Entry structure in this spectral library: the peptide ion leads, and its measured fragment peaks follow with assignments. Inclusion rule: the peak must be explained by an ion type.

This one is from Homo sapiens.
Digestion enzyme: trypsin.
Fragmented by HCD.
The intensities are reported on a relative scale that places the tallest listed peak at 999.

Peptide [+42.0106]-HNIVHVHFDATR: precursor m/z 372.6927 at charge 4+
1) 110.0715; 999 (imm(H))
2) 120.0809; 664 (imm(F))
3) 294.1193; 554 (b2)
4) 347.2036; 529 (y3)
5) 462.2302; 468 (y4)
6) 407.2030; 364 (b3)
7) 152.0817; 351 (a1)
8) 746.3569; 340 (y6)
9) 180.0766; 339 (b1)
10) 237.1345; 291 (internal-VH)
11) 209.1395; 262 (internal-VH-28)
12) 609.2985; 228 (y5)
13) 643.3297; 170 (b5)
14) 491.7456; 160 (y8^2)
15) 506.2705; 146 (b4)
16) 175.1190; 141 (y1)
17) 276.1664; 128 (y2)
18) 379.2083; 116 (a3)
19) 742.3970; 109 (b6)
20) 845.4222; 107 (y7)
21) 440.2312; 106 (b7^2)
22) 541.2788; 94 (y9^2)
23) 381.1880; 60 (b9^3)
24) 423.2159; 59 (y7^2)
25) 158.0924; 54 (y1-17)
26) 259.1395; 48 (y2-17)
27) 336.2022; 47 (internal-VHV)
28) 263.1022; 45 (internal-FD)
29) 328.1652; 39 (y8^3)
30) 368.4376; 38 (precursor-17^4)
31) 305.1529; 38 (y5^2)
32) 322.1682; 37 (b5^2)
33) 400.1607; 33 (internal-HFD)
34) 615.3325; 30 (a5)
35) 728.3453; 29 (y6-18)
36) 235.1069; 28 (internal-FD-28)
37) 444.2203; 27 (y4-18)
38) 445.2078; 27 (y4-17)
Confidence: 99%

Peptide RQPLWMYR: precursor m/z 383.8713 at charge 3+
1) 285.1661; 999 (b2)
2) 159.0910; 617 (imm(W))
3) 655.3008; 489 (y4)
4) 104.0530; 485 (imm(M))
5) 175.1183; 371 (y1)
6) 469.2220; 364 (y3)
7) 495.3017; 310 (b4)
8) 136.0752; 296 (imm(Y))
9) 467.3076; 235 (a4)
10) 338.1813; 206 (y2)
11) 321.1532; 109 (y2-17)
12) 257.1703; 81 (a2)
13) 158.0913; 77 (y1-17)
14) 112.0868; 72 (imm(R-17))
15) 191.6130; 35 (b3^2)
16) 319.6401; 30 (y4-17^2)
17) 268.1397; 28 (b2-17)
18) 157.1075; 27 (y1-18)
19) 681.3784; 27 (b5)
Confidence: 99%

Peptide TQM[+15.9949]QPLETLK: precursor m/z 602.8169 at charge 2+
1) 700.4224; 999 (y6)
2) 230.1134; 713 (b2)
3) 975.5165; 633 (y8)
4) 811.4588; 315 (y7-17)
5) 911.5189; 303 (y8-64)
6) 276.1012; 191 (internal-QM[+15.9949])
7) 361.2444; 188 (y3)
8) 147.1125; 182 (y1)
9) 129.1024; 152 (y1-18)
10) 490.2889; 136 (y4)
11) 543.2877; 132 (y9-18^2)
12) 828.4833; 127 (y7)
13) 212.1027; 124 (b2-18)
14) 377.1486; 94 (b3)
15) 260.1967; 92 (y2)
16) 441.2316; 90 (internal-PLET)
17) 130.0861; 89 (y1-17)
18) 340.1869; 84 (internal-PLE)
19) 488.2622; 82 (y8^2)
20) 810.4708; 79 (y7-18)
21) 213.0865; 69 (b2-17)
22) 570.8166; 66 (precursor-64^2)
23) 505.2066; 61 (b4)
24) 472.2735; 36 (y4-18)
25) 958.4977; 31 (y8-17)
26) 313.1523; 30 (b3-64)
27) 202.1187; 28 (a2)
28) 211.1440; 27 (internal-PL)
29) 479.7477; 26 (y8-17^2)
30) 183.1495; 23 (internal-PL-28)
31) 554.3157; 22 (internal-PLETL)
Confidence: 99%

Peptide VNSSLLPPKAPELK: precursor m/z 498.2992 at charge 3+
1) 879.5356; 999 (y8)
2) 440.2717; 522 (y8^2)
3) 260.1988; 213 (y2)
4) 782.4841; 192 (y7)
5) 270.1468; 186 (internal-SSL-18)
6) 486.2960; 141 (y4)
7) 288.1585; 133 (internal-SSL)
8) 214.1200; 122 (b2)
9) 197.0936; 114 (b2-17)
10) 620.3431; 114 (internal-PPKAPE)
11) 640.3902; 113 (y12^2)
12) 147.1139; 103 (y1)
13) 169.0983; 97 (internal-AP)
14) 697.9127; 89 (y13^2 isotope)
15) 697.4091; 83 (y13^2)
16) 688.8997; 83 (y13-17^2)
17) 992.6217; 82 (y9)
18) 808.4695; 75 (b8)
19) 271.1053; 75 (internal-NSS-18)
20) 202.0835; 67 (internal-NS)
21) 557.3359; 66 (y5)
22) 129.1032; 65 (y1-18)
23) 323.2102; 60 (internal-PPK)
24) 391.7448; 60 (y7^2)
25) 130.0873; 53 (y1-17)
26) 861.5242; 51 (y8-18)
27) 402.2008; 50 (internal-NSSL)
28) 596.8706; 46 (y11^2)
29) 394.2466; 46 (internal-PPKA)
30) 685.4287; 39 (y6)
31) 186.1252; 32 (a2)
32) 289.1167; 31 (internal-NSS)
33) 201.1247; 31 (internal-SL)
34) 688.4025; 25 (y13-18^2)
35) 636.3751; 24 (internal-PKAPEL)
36) 401.2445; 23 (internal-SSLL)
37) 242.1871; 14 (y2-18)
Confidence: 99%